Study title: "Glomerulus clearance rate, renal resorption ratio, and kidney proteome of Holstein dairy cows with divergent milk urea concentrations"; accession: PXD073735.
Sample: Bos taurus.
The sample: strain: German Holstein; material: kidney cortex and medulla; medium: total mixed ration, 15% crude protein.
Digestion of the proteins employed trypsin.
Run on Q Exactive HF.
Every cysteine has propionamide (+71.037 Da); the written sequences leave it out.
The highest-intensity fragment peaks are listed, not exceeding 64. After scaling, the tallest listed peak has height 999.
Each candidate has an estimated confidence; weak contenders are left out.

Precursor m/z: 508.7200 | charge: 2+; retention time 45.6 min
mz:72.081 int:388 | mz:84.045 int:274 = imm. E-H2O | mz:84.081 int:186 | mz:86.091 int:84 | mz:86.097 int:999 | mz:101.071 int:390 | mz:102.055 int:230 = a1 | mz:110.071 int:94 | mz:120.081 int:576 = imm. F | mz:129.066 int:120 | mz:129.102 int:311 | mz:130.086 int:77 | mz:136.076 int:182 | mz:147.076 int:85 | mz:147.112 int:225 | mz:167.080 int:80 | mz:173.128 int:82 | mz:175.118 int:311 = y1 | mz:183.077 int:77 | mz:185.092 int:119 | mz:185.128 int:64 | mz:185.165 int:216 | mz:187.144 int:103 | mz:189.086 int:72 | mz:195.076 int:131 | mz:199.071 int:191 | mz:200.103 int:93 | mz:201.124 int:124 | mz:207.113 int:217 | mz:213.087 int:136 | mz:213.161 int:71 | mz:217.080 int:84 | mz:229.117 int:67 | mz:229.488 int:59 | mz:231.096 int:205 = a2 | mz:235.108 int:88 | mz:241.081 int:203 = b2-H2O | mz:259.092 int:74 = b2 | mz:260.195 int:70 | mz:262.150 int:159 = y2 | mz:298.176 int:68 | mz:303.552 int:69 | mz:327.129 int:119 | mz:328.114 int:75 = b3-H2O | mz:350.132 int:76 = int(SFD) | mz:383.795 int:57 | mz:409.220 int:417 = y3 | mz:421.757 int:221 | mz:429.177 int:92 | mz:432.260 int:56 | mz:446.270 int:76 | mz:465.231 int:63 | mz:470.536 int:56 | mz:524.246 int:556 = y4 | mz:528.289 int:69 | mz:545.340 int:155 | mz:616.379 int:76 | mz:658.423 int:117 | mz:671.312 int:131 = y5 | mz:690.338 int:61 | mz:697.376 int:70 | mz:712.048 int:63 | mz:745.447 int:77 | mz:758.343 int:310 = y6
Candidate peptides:
  EESFDFSR, 99%
Modifications: none
Error: +0.7 ppm
Explained intensity: 34%
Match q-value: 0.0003
From protein: Tight junction protein 2 (TJP2, A0A3Q1NJS7)
Taxon: Bos taurus
Order not shown by the fragments: none